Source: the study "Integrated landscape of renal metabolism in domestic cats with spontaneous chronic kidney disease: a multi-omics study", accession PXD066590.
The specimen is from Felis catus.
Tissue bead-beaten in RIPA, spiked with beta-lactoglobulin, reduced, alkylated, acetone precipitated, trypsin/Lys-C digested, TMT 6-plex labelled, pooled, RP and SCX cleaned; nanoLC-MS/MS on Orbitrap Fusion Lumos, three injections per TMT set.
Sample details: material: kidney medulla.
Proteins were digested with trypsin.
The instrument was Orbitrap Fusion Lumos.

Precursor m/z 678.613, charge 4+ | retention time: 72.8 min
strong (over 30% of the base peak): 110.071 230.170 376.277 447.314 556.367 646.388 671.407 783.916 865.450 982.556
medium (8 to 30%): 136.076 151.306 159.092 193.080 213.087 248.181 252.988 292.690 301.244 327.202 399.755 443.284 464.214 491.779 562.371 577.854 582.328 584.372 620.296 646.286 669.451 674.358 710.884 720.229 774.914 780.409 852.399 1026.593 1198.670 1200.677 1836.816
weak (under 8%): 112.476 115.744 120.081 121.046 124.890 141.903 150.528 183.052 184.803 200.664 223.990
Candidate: [+229.1629]-NVIIWGNHSSTQYPDVSHAK[+229.1629]
Probability: 99%
Runners-up: none in contention
Elemental formula: C116[13C]8H189N31[15N]2O35 | Share of listed intensity explained: 60% | Backbone bonds with an ion: 11 of 19 | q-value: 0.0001 | Source protein: Malate dehydrogenase, cytoplasmic (MDH1, Q7YRU4) | Species: Felis catus
Fragment matches: 110.071 immonium H | 136.076 immonium Y | 159.092 immonium W | 213.087 int. PD | 230.170 whole tag | 292.690 y3++ | 327.202 y4-H2O++ | 376.277 y1 | 443.284 b2 | 447.314 y2 | 491.779 y7++ | 556.367 b3 | 582.328 b8++ | 584.372 y3 | 669.451 b4 | 671.407 y4 | 674.358 parent-NH3++++ | 710.884 b11-H2O++ | 774.914 b12-H2O++ | 783.916 b12++ | 865.450 b13++ | 982.556 y7 | 1026.593 b7